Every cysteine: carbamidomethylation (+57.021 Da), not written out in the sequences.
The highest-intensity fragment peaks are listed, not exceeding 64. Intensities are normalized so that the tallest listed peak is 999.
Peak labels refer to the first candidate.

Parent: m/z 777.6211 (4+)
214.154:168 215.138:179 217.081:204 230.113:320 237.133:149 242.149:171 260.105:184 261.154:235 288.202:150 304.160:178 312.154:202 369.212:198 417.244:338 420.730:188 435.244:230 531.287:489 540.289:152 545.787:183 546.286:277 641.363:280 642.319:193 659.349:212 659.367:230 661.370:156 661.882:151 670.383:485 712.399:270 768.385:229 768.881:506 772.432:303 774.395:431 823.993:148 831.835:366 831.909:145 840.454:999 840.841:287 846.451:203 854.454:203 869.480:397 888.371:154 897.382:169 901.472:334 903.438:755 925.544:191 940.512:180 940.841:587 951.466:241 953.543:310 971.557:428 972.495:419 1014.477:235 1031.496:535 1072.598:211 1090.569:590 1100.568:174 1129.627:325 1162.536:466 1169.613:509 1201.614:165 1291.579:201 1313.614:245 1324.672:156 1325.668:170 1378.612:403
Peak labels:
260.11  b2
261.15  y2
531.29  y5
642.32  y6-NH3
659.35  y6
772.43  y7
831.84  b14-H2O^2
840.84  b14^2
888.37  b15-H2O^2
897.38  b15^2
901.47  y8
1100.57  y10
1201.61  y11
Proposed sequence: QMENADAERDIYDELLTQAEIQGNVNK
Confidence: strong
PTMs: none | Monoisotopic mass: 3106.4513 Da | Explained intensity: 18% | Backbone bonds with an ion: 10 of 26 | Organism: Sparus aurata | Precursor neutral mass: 3106.455 Da | Residues the ladder does not order: Q1-M2, E3-E14, Q18-A19, G23-V25, N26-K27

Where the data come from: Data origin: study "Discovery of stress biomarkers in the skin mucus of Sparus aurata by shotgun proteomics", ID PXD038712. This sample is of Sparus aurata origin. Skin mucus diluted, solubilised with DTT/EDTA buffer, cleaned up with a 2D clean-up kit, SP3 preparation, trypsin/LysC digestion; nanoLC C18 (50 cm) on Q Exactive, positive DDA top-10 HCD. Conditions of this sample: material: skin mucus; treatment: hypoxia. Protease used: trypsin. Spectra were acquired on Q Exactive.